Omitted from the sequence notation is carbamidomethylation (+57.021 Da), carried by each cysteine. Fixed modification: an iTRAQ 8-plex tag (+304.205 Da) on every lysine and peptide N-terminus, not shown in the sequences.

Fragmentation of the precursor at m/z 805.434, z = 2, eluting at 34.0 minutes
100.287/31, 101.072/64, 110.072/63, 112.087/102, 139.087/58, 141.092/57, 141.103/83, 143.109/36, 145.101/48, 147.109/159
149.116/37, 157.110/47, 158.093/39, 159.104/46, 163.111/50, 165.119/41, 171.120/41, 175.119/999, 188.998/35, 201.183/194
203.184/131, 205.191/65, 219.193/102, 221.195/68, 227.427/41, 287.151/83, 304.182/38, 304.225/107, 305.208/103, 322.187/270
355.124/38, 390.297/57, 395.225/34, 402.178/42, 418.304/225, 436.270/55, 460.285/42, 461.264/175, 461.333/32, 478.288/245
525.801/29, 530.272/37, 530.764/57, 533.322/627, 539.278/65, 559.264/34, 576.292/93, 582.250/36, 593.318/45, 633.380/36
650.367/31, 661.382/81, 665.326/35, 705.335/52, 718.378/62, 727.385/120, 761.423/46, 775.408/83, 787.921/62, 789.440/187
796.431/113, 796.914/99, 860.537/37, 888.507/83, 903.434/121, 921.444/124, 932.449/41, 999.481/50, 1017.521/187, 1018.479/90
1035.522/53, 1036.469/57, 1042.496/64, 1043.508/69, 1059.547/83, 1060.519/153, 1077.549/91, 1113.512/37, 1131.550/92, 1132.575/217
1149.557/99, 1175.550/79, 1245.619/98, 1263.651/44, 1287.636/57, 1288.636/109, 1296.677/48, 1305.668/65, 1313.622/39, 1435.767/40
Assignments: {"y1": 175.119, "y3": 478.288, "y4": 593.318, "y8": 1077.549, "y8++": 539.278, "b1": 418.304, "b2": 533.322, "b3": 661.382, "b4": 789.440, "b5": 888.507, "b7": 1132.575, "b9": 1435.767, "b9++": 718.378, "y1-H2O": 157.110, "y1-NH3": 158.093, "y3-NH3": 461.264, "y4-NH3": 576.292, "y5-NH3": 705.335, "y7-NH3": 932.449, "y8-H2O": 1059.547, "y8-NH3": 1060.519, "y8-H2O++": 530.272, "y8-NH3++": 530.764, "y9-NH3": 1175.550, "a1": 390.297, "a3": 633.380, "prec-H2O++": 796.431, "prec-NH3++": 796.914, "immonium Q": 101.072, "immonium R-NH3": 112.087}
Proposed sequence: LDQQVEDFRR, probability 99%
PTMs: only the fixed ones | Calculated mass: 1608.8527 Da | Explained intensity: 50% | Cleavages seen: 8 of 9 | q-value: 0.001 | Measured neutral mass: 1608.853 Da | Residues the ladder does not order: F8-R9

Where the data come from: Sample origin: Capra hircus. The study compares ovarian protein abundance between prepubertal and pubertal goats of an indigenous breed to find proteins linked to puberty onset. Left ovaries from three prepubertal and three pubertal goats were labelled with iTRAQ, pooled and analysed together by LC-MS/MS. Experimental condition: strain: Anhui white goat; material: ovary; itraq mix: prepubertal and pubertal ovaries. The peptides result from digestion with trypsin. Tandem mass spectra were obtained on Q Exactive HF.